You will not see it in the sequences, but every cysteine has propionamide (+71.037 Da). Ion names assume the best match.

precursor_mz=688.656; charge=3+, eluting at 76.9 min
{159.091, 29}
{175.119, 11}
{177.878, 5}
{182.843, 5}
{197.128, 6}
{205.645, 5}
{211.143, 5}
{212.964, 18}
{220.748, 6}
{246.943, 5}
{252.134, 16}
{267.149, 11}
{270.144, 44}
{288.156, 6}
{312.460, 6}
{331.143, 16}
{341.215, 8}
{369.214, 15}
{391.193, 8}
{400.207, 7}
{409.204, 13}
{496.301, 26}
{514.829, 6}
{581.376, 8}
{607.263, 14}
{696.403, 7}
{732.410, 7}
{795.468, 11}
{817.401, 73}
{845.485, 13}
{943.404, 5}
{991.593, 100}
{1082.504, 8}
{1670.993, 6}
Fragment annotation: y1 = 175.119; y3 = 391.193; y5 = 607.263; y7 = 817.401; y7++ = 409.204; b3 = 331.143; immonium W = 159.091
Interpretation: CGVIGEIGCSWPLTDSER, high
Mods: only the fixed ones | Formula: C87H138N24O30S2 | Intensity explained: 31% | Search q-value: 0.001 | Observed mass: 2062.946 Da | Residues whose order the peaks leave open: C1-V3, I4-W11, P12-L13, T14-D15, S16-E17

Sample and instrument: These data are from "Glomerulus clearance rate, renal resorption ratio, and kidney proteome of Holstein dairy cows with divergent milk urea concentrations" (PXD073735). Species of origin: Bos taurus. Experimental condition: strain: German Holstein; material: kidney cortex and medulla; medium: total mixed ration, 15% crude protein. Cleaved with trypsin. Acquired on Q Exactive HF.